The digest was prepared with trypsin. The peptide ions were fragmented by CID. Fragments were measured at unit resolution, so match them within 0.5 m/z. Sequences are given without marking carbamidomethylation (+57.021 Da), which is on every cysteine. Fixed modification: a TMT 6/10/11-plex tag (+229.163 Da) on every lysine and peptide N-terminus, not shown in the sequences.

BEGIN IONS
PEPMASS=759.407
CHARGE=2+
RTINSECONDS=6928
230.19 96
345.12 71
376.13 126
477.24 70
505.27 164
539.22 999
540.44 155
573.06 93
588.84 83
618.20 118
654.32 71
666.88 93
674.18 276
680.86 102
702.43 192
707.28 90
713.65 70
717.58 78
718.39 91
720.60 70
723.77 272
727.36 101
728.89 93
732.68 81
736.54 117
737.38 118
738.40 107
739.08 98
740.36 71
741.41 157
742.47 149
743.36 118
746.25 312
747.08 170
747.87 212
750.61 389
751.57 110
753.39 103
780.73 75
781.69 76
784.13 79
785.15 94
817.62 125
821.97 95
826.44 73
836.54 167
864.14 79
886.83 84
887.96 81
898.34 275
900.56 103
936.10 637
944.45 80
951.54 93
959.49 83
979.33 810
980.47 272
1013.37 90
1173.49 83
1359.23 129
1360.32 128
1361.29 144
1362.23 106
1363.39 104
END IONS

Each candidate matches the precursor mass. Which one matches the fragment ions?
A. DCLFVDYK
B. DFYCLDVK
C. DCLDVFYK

A fits best.

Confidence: high, 99%
Peaks accounted for: b1 = 345.12, y1 = 376.13, a2 = 477.24, b2 = 505.27, y2 = 539.22, b3 = 618.20, y3 = 654.32, parent-H2O++ = 750.61, y4 = 753.39, b5 = 864.14, y5 = 900.56, b6 = 979.33, b6 13C = 980.47, y6 = 1013.37, y7 = 1173.49